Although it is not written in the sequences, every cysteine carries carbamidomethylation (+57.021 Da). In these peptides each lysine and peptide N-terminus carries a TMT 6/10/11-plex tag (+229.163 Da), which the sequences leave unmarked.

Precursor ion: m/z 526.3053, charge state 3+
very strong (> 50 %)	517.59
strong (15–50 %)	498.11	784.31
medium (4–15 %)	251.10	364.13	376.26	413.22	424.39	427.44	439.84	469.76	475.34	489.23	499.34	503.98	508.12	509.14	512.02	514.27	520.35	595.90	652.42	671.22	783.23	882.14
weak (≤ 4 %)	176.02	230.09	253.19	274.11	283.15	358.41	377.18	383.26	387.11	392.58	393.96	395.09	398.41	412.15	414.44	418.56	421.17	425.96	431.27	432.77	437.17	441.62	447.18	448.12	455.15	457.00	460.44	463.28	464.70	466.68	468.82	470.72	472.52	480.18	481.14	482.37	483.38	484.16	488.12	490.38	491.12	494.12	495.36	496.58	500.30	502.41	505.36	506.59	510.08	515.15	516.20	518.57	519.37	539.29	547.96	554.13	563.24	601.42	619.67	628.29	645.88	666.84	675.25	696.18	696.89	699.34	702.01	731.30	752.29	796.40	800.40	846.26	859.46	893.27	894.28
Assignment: GSGVSNFAQLIVR 90%
PTMs: only the fixed ones | Calculated mass: 1575.8936 Da | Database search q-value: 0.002 | Precursor neutral mass: 1575.894 Da | Order not shown by the fragments: G1-G3, V4-N6, F7-Q9, V12-R13
Fragment annotation: y4++ (251.10), b6 (731.30), b3 (431.27), y2 (274.11)

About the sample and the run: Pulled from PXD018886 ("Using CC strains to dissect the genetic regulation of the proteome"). The sample material stems from Mus musculus. Protein digestion was performed with trypsin. Spectra were acquired by CID fragmentation; the instrument was Orbitrap Fusion Lumos. Fragment tolerance: 0.5 m/z.